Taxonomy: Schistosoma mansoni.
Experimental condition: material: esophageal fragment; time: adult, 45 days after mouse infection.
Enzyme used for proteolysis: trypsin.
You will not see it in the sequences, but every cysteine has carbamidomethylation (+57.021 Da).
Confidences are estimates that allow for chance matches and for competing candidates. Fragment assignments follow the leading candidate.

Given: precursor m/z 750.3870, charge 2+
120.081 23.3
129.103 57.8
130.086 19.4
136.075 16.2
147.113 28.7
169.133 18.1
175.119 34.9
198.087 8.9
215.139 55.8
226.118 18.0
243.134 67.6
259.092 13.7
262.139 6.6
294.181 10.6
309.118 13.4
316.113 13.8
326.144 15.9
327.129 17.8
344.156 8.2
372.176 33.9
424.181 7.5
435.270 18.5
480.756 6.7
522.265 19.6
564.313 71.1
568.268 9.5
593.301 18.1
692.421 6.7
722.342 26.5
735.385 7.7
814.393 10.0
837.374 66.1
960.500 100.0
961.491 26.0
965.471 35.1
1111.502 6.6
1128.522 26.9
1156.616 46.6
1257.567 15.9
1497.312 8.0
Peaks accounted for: 129.103 (y1-H2O) | 130.086 (y1-NH3) | 147.113 (y1) | 198.087 (b2-H2O) | 262.139 (y2) | 294.181 (internal PVP) | 326.144 (b3-H2O) | 327.129 (b3-NH3) | 344.156 (b3) | 424.181 (b4-NH3) | 480.756 (y9++) | 522.265 (b5-H2O) | 735.385 (y7) | 960.500 (y9) | 1156.616 (y11)
Best match: QSQPVPQSSSVIDK
Reliability: very likely, 90%
Mods: none; Elemental formula: C63H106N18O24; Precursor mass error: -2.2 ppm; Cleavages seen: 5 of 13; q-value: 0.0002; Precursor neutral mass: 1498.759 Da